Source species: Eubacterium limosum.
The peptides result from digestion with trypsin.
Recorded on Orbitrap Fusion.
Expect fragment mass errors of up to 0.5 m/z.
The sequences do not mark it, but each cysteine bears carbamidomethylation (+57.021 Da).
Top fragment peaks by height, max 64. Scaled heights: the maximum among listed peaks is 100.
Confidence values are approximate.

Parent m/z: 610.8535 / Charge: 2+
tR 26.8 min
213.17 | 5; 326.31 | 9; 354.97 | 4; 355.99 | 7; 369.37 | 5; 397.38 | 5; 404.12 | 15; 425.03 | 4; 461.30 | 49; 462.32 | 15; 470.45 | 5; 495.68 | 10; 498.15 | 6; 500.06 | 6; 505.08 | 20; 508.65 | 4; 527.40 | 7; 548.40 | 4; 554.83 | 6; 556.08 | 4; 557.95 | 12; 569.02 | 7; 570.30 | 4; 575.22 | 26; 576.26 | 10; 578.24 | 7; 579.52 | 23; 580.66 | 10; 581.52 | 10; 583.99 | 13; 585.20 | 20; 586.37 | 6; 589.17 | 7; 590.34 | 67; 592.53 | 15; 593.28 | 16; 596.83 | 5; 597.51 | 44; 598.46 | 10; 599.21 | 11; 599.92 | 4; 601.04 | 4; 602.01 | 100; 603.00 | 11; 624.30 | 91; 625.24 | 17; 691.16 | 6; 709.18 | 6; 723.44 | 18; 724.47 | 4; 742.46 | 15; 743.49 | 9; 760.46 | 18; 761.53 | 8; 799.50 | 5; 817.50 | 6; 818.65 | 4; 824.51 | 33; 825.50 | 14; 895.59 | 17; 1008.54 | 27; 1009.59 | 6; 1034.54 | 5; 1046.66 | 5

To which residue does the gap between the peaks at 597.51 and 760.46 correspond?
Measured gap 162.95 versus residue mass 163.06: a match to tyrosine (Y).

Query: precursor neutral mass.
It is 1219.692 Da, since (m/z − 1.00728) × 2 gives that value.

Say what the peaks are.
parent-H2O++ 602.01, y5+ 624.30, y4+ 461.30, b6+ 597.51, y7+ 824.51, y9+ 1008.54, b6-H2O+ 579.52, y9++ 505.08, y6+ 723.44, b7+ 760.46, y5+ M+1 625.24, y8+ 895.59, y4+ M+1 462.32, b7-H2O+ 742.46, y7+ M+1 825.50, b6-H2O+ M+1 580.66, b6+ M+1 598.46, b7-H2O+ M+1 743.49, b3+ 326.31, b7+ M+1 761.53, b8+ 817.50, y9+ M+1 1009.59, b8-H2O+ 799.50, a5+ 470.45, b2+ 213.17, a4+ 369.37, b10+ 1046.66, b4+ 397.38, y6+ M+1 724.47

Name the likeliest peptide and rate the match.
LVLATVYGTQR (prob. 0.99)

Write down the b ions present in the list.
b2, b3, b4, b6, b7, b8 and b10.

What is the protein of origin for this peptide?
TetR/AcrR family transcriptional regulator (PTZ04_08945, A0ABT5UN81), residues 147 to 157 (shared; other genes: 2).